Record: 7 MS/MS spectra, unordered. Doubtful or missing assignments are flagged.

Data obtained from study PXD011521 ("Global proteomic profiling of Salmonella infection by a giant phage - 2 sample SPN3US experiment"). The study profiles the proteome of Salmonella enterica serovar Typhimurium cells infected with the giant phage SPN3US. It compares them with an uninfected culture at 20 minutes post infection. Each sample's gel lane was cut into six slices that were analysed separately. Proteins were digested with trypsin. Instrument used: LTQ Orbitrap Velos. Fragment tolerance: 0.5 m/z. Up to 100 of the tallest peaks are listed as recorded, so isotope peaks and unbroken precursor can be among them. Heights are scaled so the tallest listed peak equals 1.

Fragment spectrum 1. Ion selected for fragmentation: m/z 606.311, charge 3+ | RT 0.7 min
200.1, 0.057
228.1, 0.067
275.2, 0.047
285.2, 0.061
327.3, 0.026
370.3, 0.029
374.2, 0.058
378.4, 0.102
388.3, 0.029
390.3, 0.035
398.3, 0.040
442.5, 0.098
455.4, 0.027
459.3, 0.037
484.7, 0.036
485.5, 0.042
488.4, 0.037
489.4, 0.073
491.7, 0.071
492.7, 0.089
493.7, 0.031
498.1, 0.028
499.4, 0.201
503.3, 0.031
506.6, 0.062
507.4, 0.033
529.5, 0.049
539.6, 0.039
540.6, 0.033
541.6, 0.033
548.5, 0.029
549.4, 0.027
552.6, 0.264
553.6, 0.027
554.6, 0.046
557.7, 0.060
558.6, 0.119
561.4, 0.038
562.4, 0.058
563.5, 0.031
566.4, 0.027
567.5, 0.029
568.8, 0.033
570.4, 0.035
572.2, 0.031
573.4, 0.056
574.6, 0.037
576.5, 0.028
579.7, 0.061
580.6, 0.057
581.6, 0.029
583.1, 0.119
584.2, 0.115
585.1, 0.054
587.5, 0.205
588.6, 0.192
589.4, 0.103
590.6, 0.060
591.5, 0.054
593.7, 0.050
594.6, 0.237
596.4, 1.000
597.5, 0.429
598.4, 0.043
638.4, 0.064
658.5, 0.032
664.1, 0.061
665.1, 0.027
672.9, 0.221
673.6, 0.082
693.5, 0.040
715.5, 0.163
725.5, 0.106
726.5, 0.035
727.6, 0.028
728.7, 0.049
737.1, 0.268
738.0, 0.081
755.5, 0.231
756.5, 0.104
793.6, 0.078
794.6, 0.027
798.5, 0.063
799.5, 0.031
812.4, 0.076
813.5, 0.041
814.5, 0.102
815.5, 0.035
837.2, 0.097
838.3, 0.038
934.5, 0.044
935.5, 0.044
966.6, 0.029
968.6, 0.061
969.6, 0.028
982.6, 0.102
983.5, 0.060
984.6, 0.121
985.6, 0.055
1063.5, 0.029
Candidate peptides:
- GSSLQQ[Deamidated]GFQKPAQAVNR (possible)
- GSSLQQGFQ[Deamidated]KPAQAVNR (possible)
- GSSLQ[Deamidated]QGFQKPAQAVNR (unlikely)
Assignments (top candidate):
  737.1 y13++
  755.5 y7+
  672.9 y12++
  587.5 y5+ or y16+++
  715.5 b14++
  558.6 y15+++
  756.5 y7+ iso1
  378.4 y7++
  442.5 y8++
  837.2 y15++
  934.5 b9+
  658.5 y6+
  388.3 y3+

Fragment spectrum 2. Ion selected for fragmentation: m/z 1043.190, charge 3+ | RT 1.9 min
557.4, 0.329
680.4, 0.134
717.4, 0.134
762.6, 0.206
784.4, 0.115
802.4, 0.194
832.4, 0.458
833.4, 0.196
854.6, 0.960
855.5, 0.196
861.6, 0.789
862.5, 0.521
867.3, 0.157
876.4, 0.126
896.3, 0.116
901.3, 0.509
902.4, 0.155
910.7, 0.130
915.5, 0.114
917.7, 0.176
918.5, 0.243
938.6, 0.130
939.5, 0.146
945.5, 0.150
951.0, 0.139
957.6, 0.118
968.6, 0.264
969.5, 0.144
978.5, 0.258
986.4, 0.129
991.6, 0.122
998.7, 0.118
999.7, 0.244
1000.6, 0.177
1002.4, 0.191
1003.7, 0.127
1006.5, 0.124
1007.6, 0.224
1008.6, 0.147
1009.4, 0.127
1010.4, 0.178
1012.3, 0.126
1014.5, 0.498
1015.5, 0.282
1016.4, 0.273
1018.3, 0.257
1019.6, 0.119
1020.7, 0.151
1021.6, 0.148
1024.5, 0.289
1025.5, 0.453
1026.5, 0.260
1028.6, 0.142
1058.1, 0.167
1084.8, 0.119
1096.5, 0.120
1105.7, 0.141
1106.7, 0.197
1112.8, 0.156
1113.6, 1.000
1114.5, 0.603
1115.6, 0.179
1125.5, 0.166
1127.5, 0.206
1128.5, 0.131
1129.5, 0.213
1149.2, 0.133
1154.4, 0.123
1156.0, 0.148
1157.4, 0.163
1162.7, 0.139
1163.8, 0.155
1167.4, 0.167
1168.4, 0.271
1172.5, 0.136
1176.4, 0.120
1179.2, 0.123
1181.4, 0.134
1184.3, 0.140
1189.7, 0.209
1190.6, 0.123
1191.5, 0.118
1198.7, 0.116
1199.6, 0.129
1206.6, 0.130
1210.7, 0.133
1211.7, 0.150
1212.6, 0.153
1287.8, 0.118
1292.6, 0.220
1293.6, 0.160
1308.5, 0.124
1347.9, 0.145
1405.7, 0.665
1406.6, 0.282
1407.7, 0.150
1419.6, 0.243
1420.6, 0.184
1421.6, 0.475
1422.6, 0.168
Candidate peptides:
- GVQAM[Oxidation]LDAVIDYLPSPVDVP[Oxidation]AINGILDDGK (unlikely)
- GVQAM[Oxidation]LDAVIDYLPSP[Oxidation]VDVPAINGILDDGK (unlikely)
- GVQAM[Oxidation]LDAVIDYLP[Oxidation]SPVDVPAINGILDDGK (unlikely)
Assignments (top candidate):
  1405.7 b13+
  901.3 b9+
  1014.5 b10+
  1406.6 b13+ iso1
  918.5 y18++
  1292.6 b12+
  1129.5 b11+
  802.4 b8+
  1293.6 b12+ iso1
  902.4 b9+ iso1
  1163.8 y22++
  1347.9 b26++
  951.0 b18++
  717.4 y7+
  1149.2 b22++
  784.4 b8-H2O+

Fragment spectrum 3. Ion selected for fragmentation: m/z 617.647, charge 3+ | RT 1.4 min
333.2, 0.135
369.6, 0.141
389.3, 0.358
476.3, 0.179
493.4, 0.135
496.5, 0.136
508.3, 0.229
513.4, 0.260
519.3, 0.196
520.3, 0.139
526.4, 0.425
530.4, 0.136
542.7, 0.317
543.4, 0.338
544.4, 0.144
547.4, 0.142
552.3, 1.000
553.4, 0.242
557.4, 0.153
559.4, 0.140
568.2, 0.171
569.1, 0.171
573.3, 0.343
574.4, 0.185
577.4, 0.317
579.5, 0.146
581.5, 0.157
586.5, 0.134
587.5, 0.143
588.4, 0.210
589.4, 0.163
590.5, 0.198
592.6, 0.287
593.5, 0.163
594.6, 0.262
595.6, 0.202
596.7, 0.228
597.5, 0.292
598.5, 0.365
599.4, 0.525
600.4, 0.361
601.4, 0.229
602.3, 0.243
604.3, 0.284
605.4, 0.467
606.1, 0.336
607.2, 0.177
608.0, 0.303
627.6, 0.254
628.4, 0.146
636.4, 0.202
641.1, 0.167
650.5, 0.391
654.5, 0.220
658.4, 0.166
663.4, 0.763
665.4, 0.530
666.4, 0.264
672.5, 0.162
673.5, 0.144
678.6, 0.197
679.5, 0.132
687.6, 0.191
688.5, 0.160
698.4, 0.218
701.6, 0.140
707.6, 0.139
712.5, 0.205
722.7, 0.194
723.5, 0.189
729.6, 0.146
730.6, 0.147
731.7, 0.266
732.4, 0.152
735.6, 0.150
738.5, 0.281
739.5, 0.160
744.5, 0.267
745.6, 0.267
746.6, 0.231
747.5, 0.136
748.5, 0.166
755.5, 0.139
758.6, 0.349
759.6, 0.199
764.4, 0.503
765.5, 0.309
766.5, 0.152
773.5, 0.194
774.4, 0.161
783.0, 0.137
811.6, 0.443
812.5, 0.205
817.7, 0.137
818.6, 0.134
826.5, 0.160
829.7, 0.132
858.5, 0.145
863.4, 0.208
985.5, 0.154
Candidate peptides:
- ELLGLATGADN[Deamidated]GWYTLR (probable)
Cleavages seen: 8 of 16
Assignments:
  552.3 y4+
  663.4 y12++
  526.4 b5+
  650.5 b13++
  389.3 y3+
  577.4 y10++
  738.5 y5+
  513.4 y8++
  553.4 y4+ iso1
  508.3 b5-H2O+
  698.4 b7+
  748.5 y14++
  739.5 y5+ iso1
  826.5 b9+
  557.4 b12++
  755.5 b8+

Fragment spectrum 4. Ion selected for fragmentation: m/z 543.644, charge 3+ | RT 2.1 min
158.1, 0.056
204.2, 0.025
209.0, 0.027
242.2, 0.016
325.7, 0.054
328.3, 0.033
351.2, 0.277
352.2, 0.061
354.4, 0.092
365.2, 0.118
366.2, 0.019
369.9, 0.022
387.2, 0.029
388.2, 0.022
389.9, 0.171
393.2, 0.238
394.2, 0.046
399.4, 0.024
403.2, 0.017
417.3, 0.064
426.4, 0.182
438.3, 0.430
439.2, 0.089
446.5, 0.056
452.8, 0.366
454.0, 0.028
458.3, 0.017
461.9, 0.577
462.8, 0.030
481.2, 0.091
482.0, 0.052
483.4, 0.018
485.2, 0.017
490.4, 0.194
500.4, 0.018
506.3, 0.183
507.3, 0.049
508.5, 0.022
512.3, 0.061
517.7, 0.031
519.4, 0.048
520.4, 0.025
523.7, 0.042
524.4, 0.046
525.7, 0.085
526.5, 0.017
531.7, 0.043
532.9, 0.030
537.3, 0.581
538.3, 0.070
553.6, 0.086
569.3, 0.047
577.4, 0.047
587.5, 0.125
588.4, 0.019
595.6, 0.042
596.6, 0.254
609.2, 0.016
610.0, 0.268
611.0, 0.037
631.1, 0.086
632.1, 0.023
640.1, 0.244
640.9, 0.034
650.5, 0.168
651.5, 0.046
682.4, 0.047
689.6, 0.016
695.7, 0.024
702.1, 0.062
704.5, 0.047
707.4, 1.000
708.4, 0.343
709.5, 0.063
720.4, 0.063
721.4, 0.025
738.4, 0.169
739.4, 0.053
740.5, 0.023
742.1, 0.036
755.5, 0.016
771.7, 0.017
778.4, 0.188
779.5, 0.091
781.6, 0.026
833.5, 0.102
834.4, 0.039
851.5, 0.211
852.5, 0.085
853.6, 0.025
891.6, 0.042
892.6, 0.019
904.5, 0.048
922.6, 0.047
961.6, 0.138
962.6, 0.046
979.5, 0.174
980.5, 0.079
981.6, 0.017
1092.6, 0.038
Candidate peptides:
- EPAILAE[Methyl]IAGIVSFGK (probable)
Cleavages seen: 11 of 15
Assignments:
  707.4 y7+
  537.3 y5+
  461.9 b9++
  438.3 y4+
  452.8 b9-H2O++
  708.4 y7+ iso1
  351.2 y3+
  610.0 y12++
  596.6 b12++
  640.1 b13++
  393.2 b4-H2O+
  851.5 b8+
  490.4 b10++
  778.4 y8+
  506.3 b5-H2O+
  426.4 b8++
  979.5 b10+
  389.9 y8++
  738.4 b7+
  650.5 y6+
  961.6 b10-H2O+
  587.5 b12-H2O++
  833.5 b8-H2O+
  354.4 y7++
  779.5 y8+ iso1
  439.2 y4+ iso1
  553.6 y11++
  631.1 b13-H2O++
  852.5 b8+ iso1
  980.5 b10+ iso1
  538.3 y5+ iso1
  720.4 b7-H2O+
  702.1 y14++
  352.2 y3+ iso1
  325.7 y6++
  739.4 b7+ iso1
  507.3 b5-H2O+ iso1
  904.5 b9-H2O+
  922.6 b9+
  962.6 b10-H2O+ iso1
  651.5 y6+ iso1
  394.2 b4-H2O+ iso1
  524.4 b5+
  891.6 y9+
  834.4 b8-H2O+ iso1
  1092.6 b11+
  721.4 b7-H2O+ iso1
  204.2 y2+
  892.6 y9+ iso1

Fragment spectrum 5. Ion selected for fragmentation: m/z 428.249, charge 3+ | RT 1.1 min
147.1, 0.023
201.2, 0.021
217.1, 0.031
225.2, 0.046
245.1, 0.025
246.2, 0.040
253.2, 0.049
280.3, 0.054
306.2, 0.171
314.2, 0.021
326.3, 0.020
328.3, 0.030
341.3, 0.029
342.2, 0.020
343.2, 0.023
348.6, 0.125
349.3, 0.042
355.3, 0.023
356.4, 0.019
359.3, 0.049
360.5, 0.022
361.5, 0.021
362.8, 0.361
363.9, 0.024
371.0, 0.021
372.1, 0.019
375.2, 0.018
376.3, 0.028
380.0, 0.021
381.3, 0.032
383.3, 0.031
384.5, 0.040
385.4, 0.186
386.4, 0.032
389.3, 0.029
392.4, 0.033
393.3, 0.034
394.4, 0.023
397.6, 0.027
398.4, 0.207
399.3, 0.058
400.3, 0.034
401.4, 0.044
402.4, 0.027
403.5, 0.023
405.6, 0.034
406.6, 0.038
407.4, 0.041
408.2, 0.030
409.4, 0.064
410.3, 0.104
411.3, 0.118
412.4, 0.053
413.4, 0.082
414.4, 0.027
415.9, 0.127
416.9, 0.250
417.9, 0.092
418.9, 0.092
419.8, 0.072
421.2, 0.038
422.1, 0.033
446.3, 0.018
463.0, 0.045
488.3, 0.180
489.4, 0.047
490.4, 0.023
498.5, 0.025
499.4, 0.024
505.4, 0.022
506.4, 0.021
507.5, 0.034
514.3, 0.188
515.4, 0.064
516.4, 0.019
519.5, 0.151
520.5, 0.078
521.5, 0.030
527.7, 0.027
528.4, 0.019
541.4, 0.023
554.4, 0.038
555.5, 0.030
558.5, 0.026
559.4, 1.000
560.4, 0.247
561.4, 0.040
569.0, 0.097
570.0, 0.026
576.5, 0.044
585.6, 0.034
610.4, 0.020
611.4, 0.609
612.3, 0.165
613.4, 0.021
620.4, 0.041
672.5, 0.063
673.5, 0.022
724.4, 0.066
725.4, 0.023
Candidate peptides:
- RLQ[Deamidated]DPLAELVK (confident)
Cleavages seen: 7 of 10
Assignments:
  559.4 y5+
  611.4 b5+
  362.8 b6++
  560.4 y5+ iso1
  398.4 b7++
  514.3 b4+
  385.4 y7++
  488.3 y4+
  306.2 b5++
  612.3 b5+ iso1
  519.5 b9++
  569.0 b10++
  724.4 b6+
  515.4 b4+ iso1
  672.5 y6+
  359.3 y3+
  489.4 y4+ iso1
  246.2 y2+
  725.4 b6+ iso1
  147.1 y1+
  673.5 y6+ iso1

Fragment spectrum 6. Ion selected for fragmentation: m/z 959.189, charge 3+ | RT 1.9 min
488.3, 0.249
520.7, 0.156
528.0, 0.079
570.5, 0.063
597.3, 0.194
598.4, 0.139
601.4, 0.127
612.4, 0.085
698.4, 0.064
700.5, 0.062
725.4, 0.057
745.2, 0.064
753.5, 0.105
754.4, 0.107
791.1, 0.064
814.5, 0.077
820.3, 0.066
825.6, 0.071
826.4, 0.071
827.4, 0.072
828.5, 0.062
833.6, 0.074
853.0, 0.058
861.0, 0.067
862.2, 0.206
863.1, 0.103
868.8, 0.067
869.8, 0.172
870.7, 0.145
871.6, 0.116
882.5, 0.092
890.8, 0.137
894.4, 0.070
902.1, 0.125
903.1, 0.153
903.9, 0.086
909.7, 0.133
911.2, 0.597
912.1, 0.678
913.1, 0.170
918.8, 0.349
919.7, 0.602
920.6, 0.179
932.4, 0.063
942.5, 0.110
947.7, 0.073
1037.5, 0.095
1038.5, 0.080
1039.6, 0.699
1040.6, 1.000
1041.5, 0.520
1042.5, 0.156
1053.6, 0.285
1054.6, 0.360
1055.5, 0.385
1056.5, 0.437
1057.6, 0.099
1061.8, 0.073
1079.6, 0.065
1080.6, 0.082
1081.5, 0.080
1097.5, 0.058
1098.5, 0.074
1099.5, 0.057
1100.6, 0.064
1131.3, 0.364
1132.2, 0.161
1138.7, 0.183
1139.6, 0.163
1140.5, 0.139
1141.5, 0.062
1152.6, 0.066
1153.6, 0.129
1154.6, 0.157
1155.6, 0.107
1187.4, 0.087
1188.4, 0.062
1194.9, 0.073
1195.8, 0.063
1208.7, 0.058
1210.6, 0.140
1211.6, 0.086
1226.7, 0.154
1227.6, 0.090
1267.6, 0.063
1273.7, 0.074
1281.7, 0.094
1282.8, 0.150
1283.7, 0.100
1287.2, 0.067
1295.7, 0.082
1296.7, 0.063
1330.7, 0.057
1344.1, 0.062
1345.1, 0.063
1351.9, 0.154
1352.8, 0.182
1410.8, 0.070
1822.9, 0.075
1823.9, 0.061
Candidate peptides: no reliable match

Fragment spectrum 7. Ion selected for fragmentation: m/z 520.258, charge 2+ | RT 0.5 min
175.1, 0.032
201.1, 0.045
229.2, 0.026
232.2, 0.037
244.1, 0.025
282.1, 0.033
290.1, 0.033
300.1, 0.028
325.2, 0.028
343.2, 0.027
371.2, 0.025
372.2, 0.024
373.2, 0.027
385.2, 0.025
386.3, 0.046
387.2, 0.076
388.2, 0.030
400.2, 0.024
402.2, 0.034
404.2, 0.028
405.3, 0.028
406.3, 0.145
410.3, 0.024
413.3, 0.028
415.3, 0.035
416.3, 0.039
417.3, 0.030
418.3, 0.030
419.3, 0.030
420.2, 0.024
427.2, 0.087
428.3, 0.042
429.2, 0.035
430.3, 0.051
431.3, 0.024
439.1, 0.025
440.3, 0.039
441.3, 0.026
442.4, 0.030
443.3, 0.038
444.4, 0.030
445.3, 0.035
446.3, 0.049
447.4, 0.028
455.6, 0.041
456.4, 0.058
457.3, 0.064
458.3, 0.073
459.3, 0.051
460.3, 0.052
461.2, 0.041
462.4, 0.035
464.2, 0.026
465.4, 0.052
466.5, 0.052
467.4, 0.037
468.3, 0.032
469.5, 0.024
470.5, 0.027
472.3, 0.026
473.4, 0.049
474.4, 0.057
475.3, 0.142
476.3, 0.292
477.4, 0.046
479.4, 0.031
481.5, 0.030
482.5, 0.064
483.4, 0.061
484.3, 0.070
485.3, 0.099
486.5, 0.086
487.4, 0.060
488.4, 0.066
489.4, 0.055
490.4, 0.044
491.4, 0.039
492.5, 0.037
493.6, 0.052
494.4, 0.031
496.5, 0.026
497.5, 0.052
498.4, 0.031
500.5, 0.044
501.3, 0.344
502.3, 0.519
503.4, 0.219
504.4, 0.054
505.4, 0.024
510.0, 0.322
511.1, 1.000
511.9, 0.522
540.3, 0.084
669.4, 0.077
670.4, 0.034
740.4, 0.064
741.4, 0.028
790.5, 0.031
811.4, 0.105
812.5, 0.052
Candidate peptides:
- Q[Deamidated]VAAELHDR (confident)
Cleavages seen: 7 of 8
Assignments:
  511.1 precursor-H2O++
  406.3 y7++
  811.4 y7+
  427.2 y3+
  540.3 y4+
  669.4 y5+
  740.4 y6+
  812.5 y7+ iso1
  201.1 a2+
  670.4 y5+ iso1
  290.1 y2+
  282.1 b3-H2O+
  175.1 y1+
  741.4 y6+ iso1
  300.1 b3+
  229.2 b2+
  371.2 b4+